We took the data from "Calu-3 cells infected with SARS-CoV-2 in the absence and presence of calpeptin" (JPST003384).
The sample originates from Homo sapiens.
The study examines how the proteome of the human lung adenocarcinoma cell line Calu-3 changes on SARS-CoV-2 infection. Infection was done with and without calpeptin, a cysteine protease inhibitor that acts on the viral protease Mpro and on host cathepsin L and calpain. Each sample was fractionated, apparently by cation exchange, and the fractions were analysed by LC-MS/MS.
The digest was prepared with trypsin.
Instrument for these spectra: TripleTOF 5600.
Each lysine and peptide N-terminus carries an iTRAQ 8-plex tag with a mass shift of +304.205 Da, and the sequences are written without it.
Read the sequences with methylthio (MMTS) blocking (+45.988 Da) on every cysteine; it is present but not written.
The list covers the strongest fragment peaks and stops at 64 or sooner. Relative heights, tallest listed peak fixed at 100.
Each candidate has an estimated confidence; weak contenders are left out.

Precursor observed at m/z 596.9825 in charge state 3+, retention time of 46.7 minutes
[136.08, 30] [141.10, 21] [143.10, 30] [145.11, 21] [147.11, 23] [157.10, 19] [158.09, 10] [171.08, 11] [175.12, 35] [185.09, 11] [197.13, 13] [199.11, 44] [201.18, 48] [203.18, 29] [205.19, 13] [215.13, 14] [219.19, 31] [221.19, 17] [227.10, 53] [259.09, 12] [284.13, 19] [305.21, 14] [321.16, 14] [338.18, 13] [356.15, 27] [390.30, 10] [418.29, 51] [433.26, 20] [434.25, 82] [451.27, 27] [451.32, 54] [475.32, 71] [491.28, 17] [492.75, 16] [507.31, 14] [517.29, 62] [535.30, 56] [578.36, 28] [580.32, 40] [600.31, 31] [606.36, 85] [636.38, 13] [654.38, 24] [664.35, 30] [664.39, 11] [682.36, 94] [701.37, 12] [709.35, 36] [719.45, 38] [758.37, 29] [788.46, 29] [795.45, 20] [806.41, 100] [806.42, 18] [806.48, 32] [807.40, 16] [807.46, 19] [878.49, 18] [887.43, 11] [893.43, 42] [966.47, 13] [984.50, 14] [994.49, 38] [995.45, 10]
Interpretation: ETFLTSPEELYR (0.99)
Modified residues: only the fixed ones | Precursor mass error: +0.5 ppm | Intensity explained: 51% | Backbone bonds with an ion: 11 of 11 | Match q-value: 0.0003 | Organism: Homo sapiens | Precursor neutral mass: 1787.926 Da | Stretches of unproven order: none
Annotation:
[136.08, 30](imm(Y)) [141.10, 21](?) [143.10, 30](?) [145.11, 21](?) [147.11, 23](?) [157.10, 19](int(SP-CO)) [158.09, 10](y1-NH3) [171.08, 11](?) [175.12, 35](y1) [185.09, 11](int(SP)) [197.13, 13](?) [199.11, 44](int(PE-CO)) [201.18, 48](?) [203.18, 29](?) [205.19, 13](?) [215.13, 14](?) [219.19, 31](?) [221.19, 17](?) [227.10, 53](int(PE)) [259.09, 12](int(EE)) [284.13, 19](?) [305.21, 14](whole tag) [321.16, 14](y2-NH3) [338.18, 13](y2) [356.15, 27](int(PEE)) [390.30, 10](?) [418.29, 51](?) [433.26, 20](?) [434.25, 82](b1) [451.27, 27](y3) [451.32, 54](?) [475.32, 71](?) [491.28, 17](?) [492.75, 16](?) [507.31, 14](a2) [517.29, 62](b2-H2O) [535.30, 56](b2) [578.36, 28](?) [580.32, 40](y4) [600.31, 31](?) [606.36, 85](?) [636.38, 13](?) [654.38, 24](a3) [664.35, 30](b3-H2O) [664.39, 11](?) [682.36, 94](b3) [701.37, 12](?) [709.35, 36](y5) [719.45, 38](?) [758.37, 29](?) [788.46, 29](?) [795.45, 20](b4) [806.41, 100](y6) [806.42, 18](?) [806.48, 32](?) [807.40, 16](?) [807.46, 19](?) [878.49, 18](b5-H2O) [887.43, 11](?) [893.43, 42](y7) [966.47, 13](?) [984.50, 14](?) [994.49, 38](y8) [995.45, 10](?)